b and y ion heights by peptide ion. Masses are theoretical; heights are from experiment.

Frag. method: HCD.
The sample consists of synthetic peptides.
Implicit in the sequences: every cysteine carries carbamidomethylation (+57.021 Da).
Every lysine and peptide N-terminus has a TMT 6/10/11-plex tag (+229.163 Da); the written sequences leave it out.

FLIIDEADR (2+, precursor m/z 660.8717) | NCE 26
175.119	82	y1
290.146	2	y2
361.183	29	y3
377.239	27	b1
490.226	100	y4
490.323	26	b2
603.407	27	b3
605.253	6	y5
716.491	21	b4
718.337	15	y6
831.518	90	b5
944.505	25	y8
960.560	28	b6
1031.597	9	b7
1146.624	57	b8

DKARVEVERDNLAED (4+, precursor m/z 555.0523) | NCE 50
134.045	100	y1
310.536	23	b4(3+)
343.559	5	b5(3+)
345.197	44	b1
351.731	19	b2(2+)
386.573	33	b6(3+)
387.250	24	b3(2+)
419.596	8	b7(3+)
462.610	21	b8(3+)
514.644	11	b9(3+)
552.986	32	b10(3+)
579.356	16	b6(2+)
591.000	19	b11(3+)
628.695	5	b12(3+)
628.890	8	b7(2+)
693.411	18	b8(2+)

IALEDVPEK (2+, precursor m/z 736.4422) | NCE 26
343.254	41	b1
376.276	27	y1
414.291	28	b2
505.318	2	y2
527.375	23	b3
602.371	91	y3
656.418	22	b4
701.440	78	y4
771.445	100	b5
816.466	24	y5
870.513	54	b6
945.509	21	y6
967.566	1	b7
1058.593	17	y7
1096.609	11	b8
1129.630	37	y8